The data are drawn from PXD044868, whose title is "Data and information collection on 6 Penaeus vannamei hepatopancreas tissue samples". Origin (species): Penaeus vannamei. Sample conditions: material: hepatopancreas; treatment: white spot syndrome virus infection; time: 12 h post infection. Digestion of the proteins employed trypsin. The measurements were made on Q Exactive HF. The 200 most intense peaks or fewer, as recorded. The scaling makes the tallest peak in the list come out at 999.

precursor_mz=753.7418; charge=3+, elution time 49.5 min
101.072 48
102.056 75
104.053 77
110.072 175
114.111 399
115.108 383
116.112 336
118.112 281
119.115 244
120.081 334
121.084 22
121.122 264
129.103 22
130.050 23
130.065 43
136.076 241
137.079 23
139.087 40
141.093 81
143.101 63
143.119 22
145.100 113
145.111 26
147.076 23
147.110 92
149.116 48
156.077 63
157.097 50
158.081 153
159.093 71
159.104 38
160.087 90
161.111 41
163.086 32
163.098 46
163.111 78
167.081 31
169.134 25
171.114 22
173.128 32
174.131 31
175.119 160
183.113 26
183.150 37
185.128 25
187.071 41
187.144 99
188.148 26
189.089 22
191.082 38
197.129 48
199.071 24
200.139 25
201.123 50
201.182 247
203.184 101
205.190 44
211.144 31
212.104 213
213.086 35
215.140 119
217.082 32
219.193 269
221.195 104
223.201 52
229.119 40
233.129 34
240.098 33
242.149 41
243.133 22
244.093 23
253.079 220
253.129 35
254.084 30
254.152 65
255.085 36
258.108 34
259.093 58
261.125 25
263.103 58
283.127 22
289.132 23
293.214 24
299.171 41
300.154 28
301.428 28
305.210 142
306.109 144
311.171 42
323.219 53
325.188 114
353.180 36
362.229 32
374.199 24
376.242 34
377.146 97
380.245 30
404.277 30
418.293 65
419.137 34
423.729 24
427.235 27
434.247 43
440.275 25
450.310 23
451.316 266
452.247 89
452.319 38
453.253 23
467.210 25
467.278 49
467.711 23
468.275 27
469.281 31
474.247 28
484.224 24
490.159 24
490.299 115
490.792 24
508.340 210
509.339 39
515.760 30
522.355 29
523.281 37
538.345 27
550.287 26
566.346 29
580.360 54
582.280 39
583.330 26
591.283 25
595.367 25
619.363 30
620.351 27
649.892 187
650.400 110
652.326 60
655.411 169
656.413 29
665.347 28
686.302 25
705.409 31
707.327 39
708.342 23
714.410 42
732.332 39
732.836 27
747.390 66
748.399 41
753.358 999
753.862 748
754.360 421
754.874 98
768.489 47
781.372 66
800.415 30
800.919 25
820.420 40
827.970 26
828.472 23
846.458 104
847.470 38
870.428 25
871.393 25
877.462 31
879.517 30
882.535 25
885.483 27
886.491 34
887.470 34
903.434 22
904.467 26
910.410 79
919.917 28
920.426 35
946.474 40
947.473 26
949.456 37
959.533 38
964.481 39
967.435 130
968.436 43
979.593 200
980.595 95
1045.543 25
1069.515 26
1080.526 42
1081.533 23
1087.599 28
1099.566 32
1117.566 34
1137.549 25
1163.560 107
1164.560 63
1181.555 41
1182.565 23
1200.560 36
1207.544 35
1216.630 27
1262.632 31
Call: [iTRAQ8plex]-M[Oxidation]AEEEGLTVPNLFGK[iTRAQ8plex]
Reliability: 0.99
Alternative assignments: none
Mods: an iTRAQ 8-plex tag on the N-terminus, oxidation on M1 and an iTRAQ 8-plex tag on K15
Precursor mass error: -1.9 ppm
Share of listed intensity explained: 31%
Cleavages seen: 14 of 14
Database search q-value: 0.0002
Protein match: Uncharacterized protein (C7M84_007933, A0A3R7SSY1)
Taxon: Penaeus vannamei
Precursor neutral mass: 2258.204 Da
Order not fixed by the main ion series: none
Interpreted peaks:
451.32  y1
508.34  y2
655.41  y3
768.49  y4
882.54  y5
979.59  y6
490.30  y6^2
452.25  b1
523.28  b2
652.33  b3
781.37  b4
910.41  b5
967.44  b6
1080.53  b7
1181.56  b8
376.24  y4-17^2
903.43  b6-64
1117.57  b8-64
1163.56  b8-18
1216.63  b9-64
1262.63  b9-18
300.15  int EGL
311.17  int VPN
325.19  int PNL
102.06  immonium E
104.05  immonium M
305.21  whole tag
114.11  reporter ion
115.11  reporter ion
116.11  reporter ion
118.11  reporter ion
119.12  reporter ion
121.12  reporter ion
452.32  y1+i
453.25  b1+i
509.34  y2+i
656.41  y3+i
968.44  b6+i
980.60  y6+i
1081.53  b7+i
1164.56  b8-18+i
1182.57  b8+i